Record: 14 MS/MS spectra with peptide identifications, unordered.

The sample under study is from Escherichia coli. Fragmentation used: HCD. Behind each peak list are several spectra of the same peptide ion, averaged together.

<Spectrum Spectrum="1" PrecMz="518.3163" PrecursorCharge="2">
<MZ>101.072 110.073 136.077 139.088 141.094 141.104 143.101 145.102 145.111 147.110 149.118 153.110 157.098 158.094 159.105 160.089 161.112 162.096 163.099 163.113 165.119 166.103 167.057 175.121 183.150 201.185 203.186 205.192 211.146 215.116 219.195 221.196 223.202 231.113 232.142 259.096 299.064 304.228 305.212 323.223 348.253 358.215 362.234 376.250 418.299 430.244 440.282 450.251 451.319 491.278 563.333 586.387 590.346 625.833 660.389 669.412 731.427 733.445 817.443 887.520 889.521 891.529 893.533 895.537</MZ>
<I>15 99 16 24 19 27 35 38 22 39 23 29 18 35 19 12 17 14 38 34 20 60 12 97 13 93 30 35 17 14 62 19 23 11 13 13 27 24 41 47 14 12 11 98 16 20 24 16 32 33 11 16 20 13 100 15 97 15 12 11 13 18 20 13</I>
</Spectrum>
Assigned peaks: 158.094 is y1-17; 175.121 is y1; 215.116 is y2-17; 232.142 is y2; 305.212 is cleaved tag; 348.253 is a1; 358.215 is internal-PLF; 376.250 is b1; 450.251 is y4; 563.333 is y5; 586.387 is b3; 660.389 is y6; 733.445 is b4
Proposed sequence: [iTRAQ8plex]-APLFAGR
Match confidence: 0.99
Mods: an iTRAQ 8-plex tag on the N-terminus; Share of listed intensity explained: 25%; Bond coverage: 6 of 6; Organism: Escherichia coli; Residues the ladder does not order: none

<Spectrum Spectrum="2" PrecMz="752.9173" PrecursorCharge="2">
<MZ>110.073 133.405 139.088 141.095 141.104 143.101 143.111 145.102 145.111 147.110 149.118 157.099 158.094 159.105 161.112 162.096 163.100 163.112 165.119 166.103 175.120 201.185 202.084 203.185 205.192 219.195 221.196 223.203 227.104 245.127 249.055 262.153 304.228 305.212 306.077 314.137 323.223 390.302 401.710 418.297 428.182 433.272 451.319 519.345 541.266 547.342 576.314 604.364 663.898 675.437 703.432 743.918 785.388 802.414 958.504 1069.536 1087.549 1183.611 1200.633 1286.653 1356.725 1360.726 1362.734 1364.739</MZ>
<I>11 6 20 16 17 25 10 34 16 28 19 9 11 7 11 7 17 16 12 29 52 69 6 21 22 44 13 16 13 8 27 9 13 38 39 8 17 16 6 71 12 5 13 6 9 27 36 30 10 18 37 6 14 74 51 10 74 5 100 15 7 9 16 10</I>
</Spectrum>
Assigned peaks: 158.094 is y1-17; 175.120 is y1; 245.127 is y2-17; 262.153 is y2; 305.212 is cleaved tag; 314.137 is internal-PES; 390.302 is a1; 401.710 is y7(2+); 418.297 is b1; 428.182 is internal-PESN; 519.345 is a2; 541.266 is internal-PESNI; 547.342 is b2; 576.314 is y5; 604.364 is b3; 675.437 is a4; 703.432 is b4; 743.918 is precursor-18(2+); 785.388 is y7-17; 802.414 is y7; 958.504 is y9; 1069.536 is y10-18; 1087.549 is y10
Proposed sequence: [iTRAQ8plex]-IEGVPESNISR
Match confidence: 0.99
Mods: an iTRAQ 8-plex tag on the N-terminus; Share of listed intensity explained: 44%; Bond coverage: 7 of 10; Organism: Escherichia coli; Residues the ladder does not order: P5-E6, S7-I9

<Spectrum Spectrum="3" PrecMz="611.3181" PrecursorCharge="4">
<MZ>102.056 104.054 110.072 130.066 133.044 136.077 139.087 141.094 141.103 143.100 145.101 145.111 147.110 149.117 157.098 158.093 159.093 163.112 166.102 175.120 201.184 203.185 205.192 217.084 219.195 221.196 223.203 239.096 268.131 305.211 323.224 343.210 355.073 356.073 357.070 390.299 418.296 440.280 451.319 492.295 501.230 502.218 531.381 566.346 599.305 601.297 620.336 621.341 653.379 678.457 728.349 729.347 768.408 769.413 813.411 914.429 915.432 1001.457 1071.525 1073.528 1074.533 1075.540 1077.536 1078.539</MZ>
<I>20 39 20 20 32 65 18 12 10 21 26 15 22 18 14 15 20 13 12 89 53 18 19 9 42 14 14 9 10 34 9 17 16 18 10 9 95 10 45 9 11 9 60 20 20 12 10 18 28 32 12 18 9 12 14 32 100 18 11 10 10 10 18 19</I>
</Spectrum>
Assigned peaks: 102.056 is immonium E; 104.054 is immonium M; 133.044 is immonium C(cam); 136.077 is immonium Y; 305.211 is cleaved tag; 390.299 is a1; 418.296 is b1; 451.319 is y1; 502.218 is internal-PSTSE; 531.381 is b2; 566.346 is y2; 653.379 is y3; 678.457 is b3; 813.411 is y4; 1001.457 is y6
Proposed sequence: [iTRAQ8plex]-IIFPSTSEVYGMC[Carbamidomethyl]SDK[iTRAQ8plex]
Match confidence: 0.99
Mods: an iTRAQ 8-plex tag on the N-terminus, carbamidomethylation on C13 and an iTRAQ 8-plex tag on K16; Share of listed intensity explained: 35%; Bond coverage: 8 of 15; Organism: Escherichia coli; Residues the ladder does not order: P4-Y10, G11-M12

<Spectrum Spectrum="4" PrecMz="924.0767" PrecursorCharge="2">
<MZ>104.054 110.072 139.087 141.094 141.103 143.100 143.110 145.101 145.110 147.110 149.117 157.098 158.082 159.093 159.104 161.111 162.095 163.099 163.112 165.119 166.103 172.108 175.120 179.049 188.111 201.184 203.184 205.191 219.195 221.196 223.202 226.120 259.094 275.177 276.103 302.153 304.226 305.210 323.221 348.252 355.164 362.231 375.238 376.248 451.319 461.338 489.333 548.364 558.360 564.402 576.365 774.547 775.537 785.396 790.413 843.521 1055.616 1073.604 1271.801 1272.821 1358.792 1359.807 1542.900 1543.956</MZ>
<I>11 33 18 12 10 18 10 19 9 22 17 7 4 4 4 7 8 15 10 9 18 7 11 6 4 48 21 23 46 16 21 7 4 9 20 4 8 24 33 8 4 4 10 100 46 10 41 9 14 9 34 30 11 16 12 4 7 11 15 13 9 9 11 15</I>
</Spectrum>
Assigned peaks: 305.210 is cleaved tag; 348.252 is a1; 376.248 is b1; 451.319 is y1; 461.338 is a2; 489.333 is b2; 548.364 is a3; 558.360 is b3-18; 564.402 is y2; 576.365 is b3; 774.547 is y4; 843.521 is b6; 1055.616 is b8-18; 1073.604 is b8; 1271.801 is y9; 1272.821 is y9 M+1
Proposed sequence: [iTRAQ8plex]-AISPGLTEPLLK[iTRAQ8plex]
Match confidence: 0.99
Mods: an iTRAQ 8-plex tag on the N-terminus and an iTRAQ 8-plex tag on K12; Share of listed intensity explained: 36%; Bond coverage: 7 of 11; Organism: Escherichia coli; Residues the ladder does not order: P4-L6, T7-E8, P9-L10

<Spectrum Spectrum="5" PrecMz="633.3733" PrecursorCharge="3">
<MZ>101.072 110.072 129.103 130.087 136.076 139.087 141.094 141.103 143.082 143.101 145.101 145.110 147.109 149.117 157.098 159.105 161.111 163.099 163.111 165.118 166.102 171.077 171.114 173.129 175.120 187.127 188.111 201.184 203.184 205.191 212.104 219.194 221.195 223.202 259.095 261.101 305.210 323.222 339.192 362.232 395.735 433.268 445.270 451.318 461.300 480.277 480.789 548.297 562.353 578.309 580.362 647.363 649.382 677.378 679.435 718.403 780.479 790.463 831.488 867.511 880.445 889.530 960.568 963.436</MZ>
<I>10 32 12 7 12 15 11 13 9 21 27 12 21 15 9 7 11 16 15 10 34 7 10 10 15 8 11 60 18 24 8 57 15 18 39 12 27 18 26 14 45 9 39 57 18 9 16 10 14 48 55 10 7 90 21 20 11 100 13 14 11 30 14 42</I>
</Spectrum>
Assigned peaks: 305.210 is cleaved tag; 362.232 is b1; 451.318 is y1; 562.353 is y2-18; 578.309 is b3; 580.362 is y2; 649.382 is a4; 677.378 is b4; 679.435 is y3; 780.479 is y4; 790.463 is b5; 867.511 is y5; 889.530 is b6; 960.568 is b7
Proposed sequence: [iTRAQ8plex]-GSEVLVAASTVEK[iTRAQ8plex]
Match confidence: 0.99
Mods: an iTRAQ 8-plex tag on the N-terminus and an iTRAQ 8-plex tag on K13; Share of listed intensity explained: 35%; Bond coverage: 11 of 12; Organism: Escherichia coli; Residues the ladder does not order: S2-E3

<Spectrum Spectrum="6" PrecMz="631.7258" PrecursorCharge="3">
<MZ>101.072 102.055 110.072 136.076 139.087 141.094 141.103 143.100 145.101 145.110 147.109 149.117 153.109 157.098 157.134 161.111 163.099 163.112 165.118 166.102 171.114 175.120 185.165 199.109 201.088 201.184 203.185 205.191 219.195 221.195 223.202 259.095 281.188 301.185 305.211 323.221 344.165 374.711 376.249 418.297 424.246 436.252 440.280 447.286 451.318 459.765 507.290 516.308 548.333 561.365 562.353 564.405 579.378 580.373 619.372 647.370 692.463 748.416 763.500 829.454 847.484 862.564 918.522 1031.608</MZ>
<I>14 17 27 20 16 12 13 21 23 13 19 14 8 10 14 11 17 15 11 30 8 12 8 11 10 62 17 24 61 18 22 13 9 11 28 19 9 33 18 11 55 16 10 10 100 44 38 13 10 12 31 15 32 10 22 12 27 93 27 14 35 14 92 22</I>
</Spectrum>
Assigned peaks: 101.072 is immonium Q; 102.055 is immonium E; 305.211 is cleaved tag; 376.249 is b1; 447.286 is b2; 451.318 is y1; 548.333 is b3; 561.365 is y2-18; 562.353 is y2-17; 579.378 is y2; 580.373 is y2 M+1; 619.372 is b4; 692.463 is y3; 748.416 is b5; 763.500 is y4; 847.484 is b6; 862.564 is y5; 918.522 is b7; 1031.608 is b8
Proposed sequence: [iTRAQ8plex]-AATAEVAIVAIQK[iTRAQ8plex]
Match confidence: 0.99
Mods: an iTRAQ 8-plex tag on the N-terminus and an iTRAQ 8-plex tag on K13; Share of listed intensity explained: 41%; Bond coverage: 12 of 12; Organism: Escherichia coli; Residues the ladder does not order: none

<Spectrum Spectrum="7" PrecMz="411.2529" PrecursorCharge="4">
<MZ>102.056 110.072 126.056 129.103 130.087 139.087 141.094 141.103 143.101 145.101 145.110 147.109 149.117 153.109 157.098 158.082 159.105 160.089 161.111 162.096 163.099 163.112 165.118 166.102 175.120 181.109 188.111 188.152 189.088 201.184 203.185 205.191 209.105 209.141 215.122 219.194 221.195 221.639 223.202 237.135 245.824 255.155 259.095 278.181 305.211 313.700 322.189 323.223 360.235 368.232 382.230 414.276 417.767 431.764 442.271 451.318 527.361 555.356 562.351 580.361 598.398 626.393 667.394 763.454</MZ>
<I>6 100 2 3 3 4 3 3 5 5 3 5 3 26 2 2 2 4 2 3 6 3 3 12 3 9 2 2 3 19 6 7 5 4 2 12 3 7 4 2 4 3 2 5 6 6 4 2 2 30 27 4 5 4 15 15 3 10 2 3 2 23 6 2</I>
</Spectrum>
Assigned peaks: 102.056 is immonium E; 110.072 is immonium H; 181.109 is internal-AH-28; 209.105 is internal-AH; 209.141 is internal-HV-28; 221.639 is b1(2+); 237.135 is internal-HV; 255.155 is b4(3+); 278.181 is b2(2+); 305.211 is cleaved tag; 313.700 is b3(2+); 322.189 is internal-LAH; 382.230 is b4(2+); 414.276 is a1; 431.764 is b5(2+); 442.271 is b1; 451.318 is y1; 527.361 is a2; 555.356 is b2; 562.351 is y2-18; 580.361 is y2; 598.398 is a3; 626.393 is b3; 667.394 is y3; 763.454 is b4
Proposed sequence: [iTRAQ8plex]-HLAHVLSEK[iTRAQ8plex]
Match confidence: 0.99
Mods: an iTRAQ 8-plex tag on the N-terminus and an iTRAQ 8-plex tag on K9; Share of listed intensity explained: 56%; Bond coverage: 8 of 8; Organism: Escherichia coli; Residues the ladder does not order: none

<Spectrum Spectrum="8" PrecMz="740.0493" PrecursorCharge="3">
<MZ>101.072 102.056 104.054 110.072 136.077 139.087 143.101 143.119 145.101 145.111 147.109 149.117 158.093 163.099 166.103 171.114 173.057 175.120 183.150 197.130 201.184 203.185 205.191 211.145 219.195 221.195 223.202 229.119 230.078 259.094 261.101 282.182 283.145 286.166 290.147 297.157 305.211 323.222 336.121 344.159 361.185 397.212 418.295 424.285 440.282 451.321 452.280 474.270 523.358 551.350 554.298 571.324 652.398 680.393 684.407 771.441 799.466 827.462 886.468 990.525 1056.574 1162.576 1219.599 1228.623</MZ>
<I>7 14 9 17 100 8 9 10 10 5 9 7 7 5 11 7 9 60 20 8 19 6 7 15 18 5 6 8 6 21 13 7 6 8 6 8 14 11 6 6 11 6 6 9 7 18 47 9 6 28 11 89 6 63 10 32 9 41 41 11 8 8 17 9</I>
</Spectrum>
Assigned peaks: 102.056 is immonium E; 136.077 is immonium Y; 143.119 is internal-GL-28; 158.093 is y1-17; 171.114 is internal-GL; 173.057 is internal-GD; 175.120 is y1; 183.150 is internal-LP-28; 211.145 is internal-LP; 229.119 is internal-VE; 230.078 is internal-GDG; 282.182 is internal-PLA; 286.166 is y5(2+); 290.147 is y2; 305.211 is cleaved tag; 336.121 is internal-YGD; 344.159 is y3-17; 361.185 is y3; 397.212 is internal-PLAD; 424.285 is a1; 452.280 is b1; 474.270 is y4; 523.358 is a2; 551.350 is b2; 554.298 is y5-17; 571.324 is y5; 652.398 is a3; 680.393 is b3; 684.407 is y6; 771.441 is y7; 799.466 is a4; 827.462 is b4; 886.468 is y8; 990.525 is b5; 1056.574 is y10; 1162.576 is b7; 1219.599 is b8; 1228.623 is y12
Proposed sequence: [iTRAQ8plex]-FVEFYGDGLDSLPLADR
Match confidence: 0.99
Mods: an iTRAQ 8-plex tag on the N-terminus; Share of listed intensity explained: 75%; Bond coverage: 15 of 16; Organism: Escherichia coli; Residues the ladder does not order: G6-D7

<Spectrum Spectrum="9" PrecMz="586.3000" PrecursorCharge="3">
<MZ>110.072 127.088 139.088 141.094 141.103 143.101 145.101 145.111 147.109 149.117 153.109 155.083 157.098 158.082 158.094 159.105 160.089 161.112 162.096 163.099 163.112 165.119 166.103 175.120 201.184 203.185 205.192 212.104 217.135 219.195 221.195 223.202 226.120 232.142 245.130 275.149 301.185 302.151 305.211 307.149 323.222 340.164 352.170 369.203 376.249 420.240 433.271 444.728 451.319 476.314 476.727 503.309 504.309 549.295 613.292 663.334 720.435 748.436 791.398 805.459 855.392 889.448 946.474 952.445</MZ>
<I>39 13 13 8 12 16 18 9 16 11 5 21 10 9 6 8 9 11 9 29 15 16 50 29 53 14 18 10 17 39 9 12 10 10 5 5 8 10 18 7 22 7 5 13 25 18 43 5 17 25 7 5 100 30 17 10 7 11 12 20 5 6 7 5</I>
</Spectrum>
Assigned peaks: 110.072 is immonium H; 158.094 is y1-17; 175.120 is y1; 212.104 is internal-GPG; 226.120 is internal-GAP; 232.142 is y2; 275.149 is y5-64(2+); 302.151 is internal-PFG; 305.211 is cleaved tag; 307.149 is y5(2+); 340.164 is internal-PGAN; 352.170 is y3-17; 369.203 is y3; 376.249 is b1; 433.271 is b2; 444.728 is y9-64(2+); 476.314 is a3; 476.727 is y9(2+); 504.309 is b3; 549.295 is y5-64; 613.292 is y5; 663.334 is y6-64; 720.435 is a5; 748.436 is b5; 791.398 is y8-64; 805.459 is b6; 855.392 is y8; 952.445 is y9
Proposed sequence: [iTRAQ8plex]-AGAPFGPGANPM[Oxidation]HGR
Match confidence: 0.99
Mods: an iTRAQ 8-plex tag on the N-terminus and oxidation on M12; Share of listed intensity explained: 47%; Bond coverage: 10 of 14; Organism: Escherichia coli; Residues the ladder does not order: P4-F5, G8-N10, P11-M12

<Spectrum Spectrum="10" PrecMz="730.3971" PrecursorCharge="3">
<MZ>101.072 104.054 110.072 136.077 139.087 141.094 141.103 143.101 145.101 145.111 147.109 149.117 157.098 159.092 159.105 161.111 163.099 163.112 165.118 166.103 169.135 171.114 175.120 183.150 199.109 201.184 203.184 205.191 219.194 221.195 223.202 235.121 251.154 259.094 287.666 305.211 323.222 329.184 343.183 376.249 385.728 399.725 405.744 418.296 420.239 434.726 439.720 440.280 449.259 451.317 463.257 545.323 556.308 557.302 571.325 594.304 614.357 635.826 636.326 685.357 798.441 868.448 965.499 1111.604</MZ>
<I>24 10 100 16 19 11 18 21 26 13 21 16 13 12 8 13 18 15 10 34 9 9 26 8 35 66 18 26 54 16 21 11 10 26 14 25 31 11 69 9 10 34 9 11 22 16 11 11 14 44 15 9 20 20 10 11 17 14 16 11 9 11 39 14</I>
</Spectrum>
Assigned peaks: 101.072 is immonium Q; 110.072 is immonium H; 159.092 is immonium W; 175.120 is y1; 305.211 is cleaved tag; 343.183 is b3(2+); 399.725 is b4(2+); 420.239 is b1; 434.726 is y7(2+); 449.259 is b5(2+); 545.323 is y4; 556.308 is b7(2+); 557.302 is b2; 685.357 is b3; 798.441 is b4; 868.448 is y7; 965.499 is y8; 1111.604 is b7
Proposed sequence: [iTRAQ8plex]-DHQIVVDIPHGEAWLR
Match confidence: 0.99
Mods: an iTRAQ 8-plex tag on the N-terminus; Share of listed intensity explained: 36%; Bond coverage: 10 of 15; Organism: Escherichia coli; Residues the ladder does not order: V6-D7, H10-E12, A13-L15

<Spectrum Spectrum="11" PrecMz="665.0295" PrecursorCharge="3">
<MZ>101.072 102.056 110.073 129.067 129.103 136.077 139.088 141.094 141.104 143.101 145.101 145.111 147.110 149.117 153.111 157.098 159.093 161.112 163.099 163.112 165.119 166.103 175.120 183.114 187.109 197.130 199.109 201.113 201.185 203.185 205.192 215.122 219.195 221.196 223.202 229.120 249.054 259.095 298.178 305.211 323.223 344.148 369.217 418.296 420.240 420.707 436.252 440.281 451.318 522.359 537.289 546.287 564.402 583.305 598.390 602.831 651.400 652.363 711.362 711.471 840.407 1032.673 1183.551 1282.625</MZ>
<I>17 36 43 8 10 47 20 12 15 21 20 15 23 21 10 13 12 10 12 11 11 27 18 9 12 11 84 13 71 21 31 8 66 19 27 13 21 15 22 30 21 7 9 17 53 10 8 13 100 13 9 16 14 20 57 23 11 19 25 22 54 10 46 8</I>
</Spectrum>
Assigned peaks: 101.072 is immonium Q; 102.056 is immonium E; 136.077 is immonium Y; 305.211 is cleaved tag; 344.148 is internal-IDD; 420.240 is b1; 451.318 is y1; 583.305 is b2; 598.390 is y2; 711.362 is b3; 711.471 is y3; 840.407 is b4; 1183.551 is b7; 1282.625 is b8
Proposed sequence: [iTRAQ8plex]-DYQEIDDVLFK[iTRAQ8plex]
Match confidence: 0.99
Mods: an iTRAQ 8-plex tag on the N-terminus and an iTRAQ 8-plex tag on K11; Share of listed intensity explained: 35%; Bond coverage: 8 of 10; Organism: Escherichia coli; Residues the ladder does not order: I5-D7

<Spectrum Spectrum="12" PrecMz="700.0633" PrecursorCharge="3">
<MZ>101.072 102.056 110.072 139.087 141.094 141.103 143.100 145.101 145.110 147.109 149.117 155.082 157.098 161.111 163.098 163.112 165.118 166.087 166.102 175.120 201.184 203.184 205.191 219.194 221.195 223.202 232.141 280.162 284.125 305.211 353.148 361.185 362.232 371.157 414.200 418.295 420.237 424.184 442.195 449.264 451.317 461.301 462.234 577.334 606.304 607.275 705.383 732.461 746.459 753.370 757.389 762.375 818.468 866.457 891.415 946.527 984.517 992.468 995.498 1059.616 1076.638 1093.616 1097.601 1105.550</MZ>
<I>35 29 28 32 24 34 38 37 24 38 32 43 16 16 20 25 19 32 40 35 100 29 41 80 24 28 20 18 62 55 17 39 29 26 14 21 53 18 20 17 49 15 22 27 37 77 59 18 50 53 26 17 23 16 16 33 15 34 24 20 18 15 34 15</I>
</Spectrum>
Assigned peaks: 101.072 is immonium Q; 102.056 is immonium E; 166.087 is y1; 305.211 is cleaved tag; 362.232 is b1; 449.264 is b2; 577.334 is b3; 607.275 is y6; 705.383 is b4; 746.459 is b8(2+); 818.468 is b5; 946.527 is b6; 1059.616 is b7
Proposed sequence: [iTRAQ8plex]-GSQQLQLK[iTRAQ8plex]PGESAF
Match confidence: 0.99
Mods: an iTRAQ 8-plex tag on the N-terminus and an iTRAQ 8-plex tag on K8; Share of listed intensity explained: 24%; Bond coverage: 9 of 13; Organism: Escherichia coli; Residues the ladder does not order: P9-A13

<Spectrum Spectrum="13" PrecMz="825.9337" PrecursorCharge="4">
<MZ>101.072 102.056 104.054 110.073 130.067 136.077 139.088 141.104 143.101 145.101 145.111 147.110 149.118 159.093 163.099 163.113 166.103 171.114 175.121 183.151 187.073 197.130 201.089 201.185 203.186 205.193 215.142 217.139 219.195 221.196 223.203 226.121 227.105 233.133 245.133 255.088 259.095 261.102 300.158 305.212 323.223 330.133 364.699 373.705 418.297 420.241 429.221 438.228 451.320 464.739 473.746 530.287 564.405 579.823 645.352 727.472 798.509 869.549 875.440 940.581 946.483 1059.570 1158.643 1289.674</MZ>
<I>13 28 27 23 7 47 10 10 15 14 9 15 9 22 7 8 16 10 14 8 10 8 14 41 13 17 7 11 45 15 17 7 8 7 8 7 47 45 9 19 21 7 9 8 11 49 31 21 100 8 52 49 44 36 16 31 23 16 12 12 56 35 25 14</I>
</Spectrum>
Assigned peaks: 101.072 is immonium Q; 102.056 is immonium E; 104.054 is immonium M; 136.077 is immonium Y; 300.158 is internal-IGE; 305.212 is cleaved tag; 330.133 is internal-AEE; 420.241 is b1; 451.320 is y1; 564.405 is y2; 645.352 is b3; 727.472 is y3; 798.509 is y4; 869.549 is y5; 875.440 is b5; 940.581 is y6; 946.483 is b6; 1059.570 is b7; 1158.643 is b8; 1289.674 is b9
Proposed sequence: [iTRAQ8plex]-DPQTEAIVMIGEIGGSAEEEAAAYIK[iTRAQ8plex]
Match confidence: 0.99
Mods: an iTRAQ 8-plex tag on the N-terminus and an iTRAQ 8-plex tag on K26; Share of listed intensity explained: 43%; Bond coverage: 13 of 25; Organism: Escherichia coli; Residues the ladder does not order: P2-Q3, T4-E5, I10-E20

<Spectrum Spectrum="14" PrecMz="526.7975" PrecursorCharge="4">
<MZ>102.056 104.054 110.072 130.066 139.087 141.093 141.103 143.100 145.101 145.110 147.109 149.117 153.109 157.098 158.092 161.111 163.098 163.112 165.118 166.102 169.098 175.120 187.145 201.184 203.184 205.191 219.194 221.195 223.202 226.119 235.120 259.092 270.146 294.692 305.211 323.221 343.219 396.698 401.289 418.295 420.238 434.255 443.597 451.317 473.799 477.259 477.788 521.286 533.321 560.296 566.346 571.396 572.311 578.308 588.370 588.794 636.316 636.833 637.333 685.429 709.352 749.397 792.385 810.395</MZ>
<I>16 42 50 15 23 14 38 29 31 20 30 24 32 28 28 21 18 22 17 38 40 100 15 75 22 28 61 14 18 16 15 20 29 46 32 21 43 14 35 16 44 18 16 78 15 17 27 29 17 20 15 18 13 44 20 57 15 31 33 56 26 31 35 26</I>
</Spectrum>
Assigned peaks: 104.054 is immonium M; 110.072 is immonium H; 226.119 is internal-GAP; 270.146 is internal-PAT; 294.692 is y2(2+); 305.211 is cleaved tag; 343.219 is y3(2+); 420.238 is b1; 451.317 is y1; 477.259 is b2; 477.788 is y6(2+); 560.296 is b3-18; 578.308 is b3; 685.429 is y3; 709.352 is b4; 792.385 is b5-18; 810.395 is b5
Proposed sequence: [iTRAQ8plex]-DGTMTLVGAPATPHK[iTRAQ8plex]
Match confidence: 0.99
Mods: an iTRAQ 8-plex tag on the N-terminus and an iTRAQ 8-plex tag on K15; Share of listed intensity explained: 33%; Bond coverage: 9 of 14; Organism: Escherichia coli; Residues the ladder does not order: L6-A9, P10-T12